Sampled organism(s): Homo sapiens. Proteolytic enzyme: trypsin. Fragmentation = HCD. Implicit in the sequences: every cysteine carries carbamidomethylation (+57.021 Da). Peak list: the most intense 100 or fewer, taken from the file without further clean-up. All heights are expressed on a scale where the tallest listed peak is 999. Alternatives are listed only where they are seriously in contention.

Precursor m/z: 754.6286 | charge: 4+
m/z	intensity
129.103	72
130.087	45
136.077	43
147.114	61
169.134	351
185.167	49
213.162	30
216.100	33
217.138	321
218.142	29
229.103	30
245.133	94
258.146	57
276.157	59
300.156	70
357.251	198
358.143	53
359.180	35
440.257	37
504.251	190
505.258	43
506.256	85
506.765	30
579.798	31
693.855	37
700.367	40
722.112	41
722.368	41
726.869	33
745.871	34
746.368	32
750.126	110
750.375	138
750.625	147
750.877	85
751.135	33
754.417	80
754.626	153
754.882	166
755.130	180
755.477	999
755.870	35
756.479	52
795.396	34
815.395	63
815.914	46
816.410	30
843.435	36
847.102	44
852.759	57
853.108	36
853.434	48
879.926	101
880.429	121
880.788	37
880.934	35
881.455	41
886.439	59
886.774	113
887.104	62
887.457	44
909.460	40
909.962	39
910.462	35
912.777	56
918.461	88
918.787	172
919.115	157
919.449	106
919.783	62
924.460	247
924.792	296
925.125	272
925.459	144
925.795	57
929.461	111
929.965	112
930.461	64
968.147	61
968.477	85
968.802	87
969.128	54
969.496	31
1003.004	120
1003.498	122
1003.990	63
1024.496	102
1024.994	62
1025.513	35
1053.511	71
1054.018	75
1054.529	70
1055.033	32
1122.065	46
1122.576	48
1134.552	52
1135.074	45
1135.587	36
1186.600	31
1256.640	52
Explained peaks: 147.114 (y1) | 276.157 (y2) | 504.251 (y4) | 700.367 (y11^2+) | 815.395 (y13^2+) | 879.926 (y14^2+) | 929.461 (y15^2+) | 1003.004 (y16^2+) | 1053.511 (y17^2+) | 1122.065 (y18^2+) | 852.759 (y21^3+) | 886.439 (y22^3+) | 924.460 (y23^3+) | 968.147 (y24^3+) | 245.133 (b2) | 359.180 (b3) | 506.256 (b9^2+) | 579.798 (b10^2+) | 693.855 (b12^2+) | 795.396 (b20^3+) | 1256.640 (b21^2+) | 129.103 (y1-18) | 130.087 (y1-17) | 258.146 (y2-18) | 217.138 (a2) | 750.126 (prec-18^4+) | 750.375 (prec-17^4+) | 754.626 (prec^4+) | 216.100 (internal-NT) | 229.103 (internal-PM) | 358.143 (internal-PME) | 136.077 (imm. Y) | 218.142 (a2 13C) | 505.258 (y4 13C) | 750.625 (prec-17^4+ 13C) | 750.877 (prec-17^4+ 13C2) | 751.135 (prec-17^4+ 13C3) | 754.882 (prec^4+ 13C) | 755.130 (prec^4+ 13C2) | 880.429 (y14^2+ 13C) | 880.934 (y14^2+ 13C2) | 886.774 (y22^3+ 13C) | 887.104 (y22^3+ 13C2) | 924.792 (y23^3+ 13C) | 925.125 (y23^3+ 13C2) | 925.459 (y23^3+ 13C3) | 929.965 (y15^2+ 13C) | 930.461 (y15^2+ 13C2) | 968.477 (y24^3+ 13C) | 1003.498 (y16^2+ 13C) | 1054.018 (y17^2+ 13C)
Leading candidate: LMNTGKQHTFVETESVRYVYQPMEK [0.99]
Monoisotopic mass: 3014.4630 Da | Error: +7.4 ppm | Explained intensity: 55% | Backbone bonds with an ion: 15 of 24 | Protein's organism: Homo sapiens | Measured neutral mass: 3014.485 Da | Order not shown by the fragments: G5-Q7, T13-E14, S15-Y20, P22-M23